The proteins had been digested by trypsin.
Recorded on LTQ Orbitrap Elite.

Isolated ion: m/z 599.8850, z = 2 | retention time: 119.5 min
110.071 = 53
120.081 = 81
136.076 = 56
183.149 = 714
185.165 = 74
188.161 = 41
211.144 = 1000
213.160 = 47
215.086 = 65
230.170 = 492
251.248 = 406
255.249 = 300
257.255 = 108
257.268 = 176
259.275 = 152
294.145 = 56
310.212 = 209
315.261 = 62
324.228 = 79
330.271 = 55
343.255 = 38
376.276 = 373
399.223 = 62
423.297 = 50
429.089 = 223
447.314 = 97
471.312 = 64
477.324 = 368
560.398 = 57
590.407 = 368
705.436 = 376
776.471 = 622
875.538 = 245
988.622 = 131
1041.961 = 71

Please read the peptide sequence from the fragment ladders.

The precursor, m/z 599.8850 with charge state 2+, has neutral mass 1197.755 Da.

y-ion ladder, read starting at the C-terminus, from H2O plus a proton (19.018):
y1 376.276: +357.258 = K(+229.16)
y2 477.324: +101.048 = T
y3 590.407: +113.083 = L/I
y4 705.436: +115.029 = D
y5 776.471: +71.035 = A
y6 875.538: +99.067 = V
y7 988.622: +113.084 = L/I
Intact peptide (MH+) less the final y ion: 210.14 = a gap that could be L/I + P

The b series is read from the N-terminus and starts from a proton (1.007):
b2 211.144: +210.137 = a gap that could be L/I + P
b3 324.228: +113.084 = L/I
b4 423.297: +99.069 = V

Reading, N- to C-terminus: [gap 210.137]LVADLTK[+229.1629] (unresolved stretches are given as masses). L = Leu or Ile.

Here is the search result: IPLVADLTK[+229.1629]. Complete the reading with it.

The gap of 210.137 is IP, calculated 210.137.
The peptide's calculated mass is 1197.754 Da.

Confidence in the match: 0.99
Fragment matches: 183.149 a2, 185.165 int LV-CO, 211.144 b2, 213.160 int LV, 230.170 tag ion, 310.212 int PLV, 324.228 b3, 376.276 y1, 399.223 int LVAD, 423.297 b4, 477.324 y2, 590.407 y3, 705.436 y4, 776.471 y5, 875.538 y6, 988.622 y7